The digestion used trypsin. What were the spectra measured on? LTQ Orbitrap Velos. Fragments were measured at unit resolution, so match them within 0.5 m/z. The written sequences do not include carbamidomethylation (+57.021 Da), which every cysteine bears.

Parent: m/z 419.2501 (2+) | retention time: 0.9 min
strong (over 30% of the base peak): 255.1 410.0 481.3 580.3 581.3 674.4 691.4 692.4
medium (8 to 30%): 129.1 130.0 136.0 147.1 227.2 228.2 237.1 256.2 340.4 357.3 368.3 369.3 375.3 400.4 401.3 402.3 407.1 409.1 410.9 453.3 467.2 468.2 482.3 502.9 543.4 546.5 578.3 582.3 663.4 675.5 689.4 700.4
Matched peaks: 691.4 [b6] | 481.3 [b4] | 692.4 [b6 isotope] | 674.4 [y6] | 410.0 [p-H2O++] | 357.3 [y3] | 147.1 [y1] | 368.3 [b3] | 482.3 [b4 isotope] | 663.4 [a6] | 129.1 [y1-H2O] | 675.5 [y6 isotope] | 578.3 [b5] | 136.0 [a1] | 453.3 [y4-NH3 or a4]
Likeliest peptide: (+26)-HGFLPLK (prob. 0.85)
PTMs: an acetaldehyde adduct on the N-terminus | Matched intensity: 45% | Neutral mass: 836.486 Da | Order taken from the database: G2-F3